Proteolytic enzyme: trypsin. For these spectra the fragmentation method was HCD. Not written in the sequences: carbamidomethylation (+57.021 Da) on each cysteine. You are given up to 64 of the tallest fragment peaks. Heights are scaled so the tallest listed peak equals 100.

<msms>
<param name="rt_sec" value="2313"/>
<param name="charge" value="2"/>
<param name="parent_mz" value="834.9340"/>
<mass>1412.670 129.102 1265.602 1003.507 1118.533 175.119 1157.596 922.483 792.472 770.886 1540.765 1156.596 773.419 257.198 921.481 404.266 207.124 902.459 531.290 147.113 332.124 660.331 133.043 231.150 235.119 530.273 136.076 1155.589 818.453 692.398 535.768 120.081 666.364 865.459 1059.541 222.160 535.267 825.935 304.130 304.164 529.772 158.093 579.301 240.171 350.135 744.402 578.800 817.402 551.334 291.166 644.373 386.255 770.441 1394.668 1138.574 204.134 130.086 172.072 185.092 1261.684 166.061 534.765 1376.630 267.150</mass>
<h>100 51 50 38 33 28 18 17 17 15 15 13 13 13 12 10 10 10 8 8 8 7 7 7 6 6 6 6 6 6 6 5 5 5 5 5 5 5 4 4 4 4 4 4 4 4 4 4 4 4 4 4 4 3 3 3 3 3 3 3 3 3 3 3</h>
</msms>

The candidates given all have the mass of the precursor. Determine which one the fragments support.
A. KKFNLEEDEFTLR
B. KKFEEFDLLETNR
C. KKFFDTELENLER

The answer is C.

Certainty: secure, 99%
Peak identities:
120.081,immonium F
158.093,y1-NH3
175.119,y1
240.171,b2-NH3
257.198,b2
304.164,y2
386.255,b3-H2O
404.266,b3
531.290,y4
551.334,b4
660.331,y5
666.364,b5
770.886,y12++
773.419,y6
825.935,precursor-H2O++
902.459,y7
1003.507,y8
1118.533,y9
1138.574,b9
1265.602,y10
1394.668,y11-H2O
1412.670,y11
1540.765,y12